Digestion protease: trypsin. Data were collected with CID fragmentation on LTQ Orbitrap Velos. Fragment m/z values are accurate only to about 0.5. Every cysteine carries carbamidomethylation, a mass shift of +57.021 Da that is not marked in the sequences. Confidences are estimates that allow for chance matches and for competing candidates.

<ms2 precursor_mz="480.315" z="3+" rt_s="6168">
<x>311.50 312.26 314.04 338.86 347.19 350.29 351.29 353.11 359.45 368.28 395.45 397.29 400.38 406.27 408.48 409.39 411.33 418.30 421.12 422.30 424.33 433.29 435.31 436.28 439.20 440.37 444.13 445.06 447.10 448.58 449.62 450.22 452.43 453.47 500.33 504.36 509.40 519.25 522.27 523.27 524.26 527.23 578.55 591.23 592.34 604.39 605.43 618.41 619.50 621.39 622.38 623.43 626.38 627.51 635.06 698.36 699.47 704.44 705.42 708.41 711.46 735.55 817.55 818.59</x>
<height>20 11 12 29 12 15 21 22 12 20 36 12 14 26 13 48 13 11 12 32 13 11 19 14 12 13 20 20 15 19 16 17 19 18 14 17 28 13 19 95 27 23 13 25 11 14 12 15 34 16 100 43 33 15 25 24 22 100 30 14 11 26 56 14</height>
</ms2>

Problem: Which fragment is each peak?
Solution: 351.29 y3 | 368.28 y7++ | 409.39 b7++ | 422.30 y4 | 504.36 b4 | 509.40 b9++ | 523.27 y5 | 524.26 y5 M+1 | 622.38 y6 | 623.43 y6 M+1 | 704.44 b6 | 705.42 b6 M+1 | 735.55 y7 | 817.55 b7 | 818.59 b7 M+1

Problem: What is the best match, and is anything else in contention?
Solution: IR(+6.02)VESLLVTAISK(+4.03)
P(correct): 99%

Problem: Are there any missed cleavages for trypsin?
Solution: Missed sites: 0.

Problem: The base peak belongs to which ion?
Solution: m/z 704.44 is b6: the first 6 residues (IRVESL), charge 1+.

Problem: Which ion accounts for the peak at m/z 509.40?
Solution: The peak at m/z 509.40 is the ion b9++, which here means the first 9 residues (IRVESLLVT), charge 2+.